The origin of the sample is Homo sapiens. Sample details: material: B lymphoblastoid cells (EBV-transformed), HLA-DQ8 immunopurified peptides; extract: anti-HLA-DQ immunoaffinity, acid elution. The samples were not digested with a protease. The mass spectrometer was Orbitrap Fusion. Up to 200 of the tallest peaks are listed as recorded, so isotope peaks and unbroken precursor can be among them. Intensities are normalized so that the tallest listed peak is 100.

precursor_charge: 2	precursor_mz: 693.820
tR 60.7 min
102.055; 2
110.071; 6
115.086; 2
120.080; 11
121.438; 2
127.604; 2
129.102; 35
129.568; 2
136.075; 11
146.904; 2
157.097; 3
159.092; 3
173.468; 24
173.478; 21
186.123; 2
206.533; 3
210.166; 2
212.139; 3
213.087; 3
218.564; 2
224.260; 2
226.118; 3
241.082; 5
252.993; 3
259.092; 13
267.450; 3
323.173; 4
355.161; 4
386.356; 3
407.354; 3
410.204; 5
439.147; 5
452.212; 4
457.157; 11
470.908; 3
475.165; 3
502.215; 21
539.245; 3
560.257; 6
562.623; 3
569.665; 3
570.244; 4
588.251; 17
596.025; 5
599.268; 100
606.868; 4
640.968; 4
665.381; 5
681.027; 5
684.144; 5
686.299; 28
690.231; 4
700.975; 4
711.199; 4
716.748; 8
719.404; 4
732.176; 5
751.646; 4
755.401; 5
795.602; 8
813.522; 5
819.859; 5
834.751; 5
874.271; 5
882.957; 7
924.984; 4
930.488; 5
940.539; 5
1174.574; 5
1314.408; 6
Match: EETDLISPPQEE, very high
PTMs: none; Calculated mass: 1385.6198 Da; Explained intensity: 43%; Bonds covered: 6 of 11; Observed mass: 1385.625 Da; Order not fixed by the main ion series: T3-D4, P9-E12
Interpreted peaks:
| m/z | ion |
|---|---|
| 502.215 | y4 |
| 599.268 | y5 |
| 686.299 | y6 |
| 259.092 | b2 |
| 475.165 | b4 |
| 588.251 | b5 |
| 241.082 | b2-H2O |
| 457.157 | b4-H2O |
| 570.244 | b5-H2O |
| 102.055 | a1 |
| 560.257 | a5 |
| 323.173 | internal PPQ |
| 355.161 | internal PQE |
| 410.204 | internal SPPQ |
| 452.212 | internal PPQE |